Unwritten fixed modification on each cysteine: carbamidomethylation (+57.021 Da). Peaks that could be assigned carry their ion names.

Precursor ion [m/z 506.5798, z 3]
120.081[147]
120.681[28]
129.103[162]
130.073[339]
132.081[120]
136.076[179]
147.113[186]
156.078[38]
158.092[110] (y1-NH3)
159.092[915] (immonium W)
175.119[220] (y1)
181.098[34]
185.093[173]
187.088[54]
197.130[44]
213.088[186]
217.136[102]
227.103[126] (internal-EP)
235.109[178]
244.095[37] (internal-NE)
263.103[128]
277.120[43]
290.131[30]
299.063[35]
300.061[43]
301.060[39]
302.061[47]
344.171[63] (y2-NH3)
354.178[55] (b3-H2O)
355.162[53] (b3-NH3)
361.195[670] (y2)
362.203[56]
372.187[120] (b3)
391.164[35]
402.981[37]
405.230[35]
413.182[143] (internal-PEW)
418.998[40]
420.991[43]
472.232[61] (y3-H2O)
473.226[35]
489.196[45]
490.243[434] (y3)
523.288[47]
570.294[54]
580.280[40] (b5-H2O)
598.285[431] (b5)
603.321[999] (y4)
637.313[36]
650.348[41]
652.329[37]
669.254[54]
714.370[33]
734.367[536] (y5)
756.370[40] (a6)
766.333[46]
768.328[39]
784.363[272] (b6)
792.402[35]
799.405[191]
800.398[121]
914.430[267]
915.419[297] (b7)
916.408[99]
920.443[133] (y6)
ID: KNEPEWMLEWR [99%]
Mods: none | Formula: C69H100N18O19S | Protein: Fe-S cluster assembly protein SufB (BruAb1_0940, Q57DI0) | Position in protein: 48-58

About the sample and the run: Biological source: Brucella abortus. Sample conditions: strain: 104-M; material: cells. Digestion protease: trypsin. Data acquired on Q Exactive.